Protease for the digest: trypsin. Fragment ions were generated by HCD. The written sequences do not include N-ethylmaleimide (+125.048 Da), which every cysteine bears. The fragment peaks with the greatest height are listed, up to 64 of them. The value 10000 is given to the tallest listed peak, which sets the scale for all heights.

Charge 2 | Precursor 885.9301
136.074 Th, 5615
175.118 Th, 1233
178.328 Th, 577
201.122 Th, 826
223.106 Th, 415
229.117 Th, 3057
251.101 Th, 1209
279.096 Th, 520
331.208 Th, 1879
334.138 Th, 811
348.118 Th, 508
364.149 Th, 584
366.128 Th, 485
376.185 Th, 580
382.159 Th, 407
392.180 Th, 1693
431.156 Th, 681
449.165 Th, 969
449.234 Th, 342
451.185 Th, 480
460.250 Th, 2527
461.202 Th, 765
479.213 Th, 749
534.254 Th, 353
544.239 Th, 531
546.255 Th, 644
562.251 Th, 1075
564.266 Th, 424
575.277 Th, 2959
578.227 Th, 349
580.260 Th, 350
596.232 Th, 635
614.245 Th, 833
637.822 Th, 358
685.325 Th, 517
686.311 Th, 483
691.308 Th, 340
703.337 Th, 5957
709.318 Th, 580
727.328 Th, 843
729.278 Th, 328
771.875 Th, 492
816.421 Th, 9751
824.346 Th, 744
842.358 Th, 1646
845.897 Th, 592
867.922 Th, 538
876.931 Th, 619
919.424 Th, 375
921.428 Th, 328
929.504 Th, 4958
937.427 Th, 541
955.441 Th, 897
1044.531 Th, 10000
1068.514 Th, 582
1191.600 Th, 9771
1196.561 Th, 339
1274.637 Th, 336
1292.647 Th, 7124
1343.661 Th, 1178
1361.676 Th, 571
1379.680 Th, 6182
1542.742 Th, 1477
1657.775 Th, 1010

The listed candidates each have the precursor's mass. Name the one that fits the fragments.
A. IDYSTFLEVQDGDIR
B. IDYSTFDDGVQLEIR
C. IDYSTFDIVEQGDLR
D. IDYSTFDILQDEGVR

Select D (IDYSTFDILQDEGVR). b and y ions with a match: 18 for A, 15 for B, 18 for C and 21 for D.

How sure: 0.99
Interpreted peaks:
| m/z | ion |
|---|---|
| 136.074 | immonium Y |
| 175.118 | y1 |
| 201.122 | a2 |
| 223.106 | YS-CO internal |
| 229.117 | b2 |
| 251.101 | YS internal |
| 279.096 | DY internal |
| 331.208 | y3 |
| 348.118 | DYS-H2O internal |
| 364.149 | TFD internal |
| 366.128 | DYS internal |
| 376.185 | FDI internal |
| 392.180 | b3 |
| 451.185 | STFD internal |
| 460.250 | y4 |
| 461.202 | b4-H2O |
| 479.213 | b4 |
| 562.251 | b5-H2O |
| 575.277 | y5 |
| 580.260 | b5 |
| 637.822 | y11-H2O^2 |
| 685.325 | y6-H2O |
| 686.311 | y6-NH3 |
| 703.337 | y6 |
| 709.318 | b6-H2O |
| 727.328 | b6 |
| 771.875 | y13^2 |
| 816.421 | y7 |
| 824.346 | b7-H2O |
| 842.358 | b7 |
| 876.931 | precursor-H2O^2 |
| 929.504 | y8 |
| 937.427 | b8-H2O |
| 955.441 | b8 |
| 1044.531 | y9 |
| 1191.600 | y10 |
| 1274.637 | y11-H2O |
| 1292.647 | y11 |
| 1361.676 | y12-H2O |
| 1379.680 | y12 |
| 1542.742 | y13 |
| 1657.775 | y14 |